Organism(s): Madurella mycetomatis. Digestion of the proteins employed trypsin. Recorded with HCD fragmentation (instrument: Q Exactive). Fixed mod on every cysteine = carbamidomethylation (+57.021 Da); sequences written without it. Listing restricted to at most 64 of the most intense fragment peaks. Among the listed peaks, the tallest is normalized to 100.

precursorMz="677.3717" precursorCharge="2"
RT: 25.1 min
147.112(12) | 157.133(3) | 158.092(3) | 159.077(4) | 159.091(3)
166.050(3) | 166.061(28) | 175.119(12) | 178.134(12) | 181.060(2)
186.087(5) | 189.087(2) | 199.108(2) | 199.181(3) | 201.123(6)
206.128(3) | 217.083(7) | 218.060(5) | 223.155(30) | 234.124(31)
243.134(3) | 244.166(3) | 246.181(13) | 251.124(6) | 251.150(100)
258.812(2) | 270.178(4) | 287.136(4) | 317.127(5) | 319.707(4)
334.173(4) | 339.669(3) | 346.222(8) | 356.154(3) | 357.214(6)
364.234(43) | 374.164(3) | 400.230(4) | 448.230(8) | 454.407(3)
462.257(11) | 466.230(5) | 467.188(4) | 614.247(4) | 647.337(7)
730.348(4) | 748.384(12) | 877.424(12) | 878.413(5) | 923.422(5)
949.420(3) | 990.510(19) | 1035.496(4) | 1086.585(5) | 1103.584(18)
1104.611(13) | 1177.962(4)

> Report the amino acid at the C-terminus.
Lysine (K)

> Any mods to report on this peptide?
No modifications to list.

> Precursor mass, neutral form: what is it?
Neutral mass: 1352.729 Da; formula: (m/z − 1.00728) × 2.

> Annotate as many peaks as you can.
147.112 -> y1, 158.092 -> internal-GQ-CO, 159.077 -> internal-TG, 186.087 -> internal-GQ, 189.087 -> internal-SE-CO, 217.083 -> internal-SE, 223.155 -> a2, 243.134 -> internal-IE, 246.181 -> y2, 251.150 -> b2, 287.136 -> internal-TGQ, 346.222 -> b3-H2O, 357.214 -> y3-H2O, 364.234 -> b3, 374.164 -> internal-TGQS, 462.257 -> y4, 647.337 -> y6, 748.384 -> y7, 877.424 -> y8, 990.510 -> y9, 1103.584 -> y10

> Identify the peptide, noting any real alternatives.
1. LHLIETGQSEVK, 0.99

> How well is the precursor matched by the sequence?
-0.8 ppm, based on a calculated m/z of 677.3723.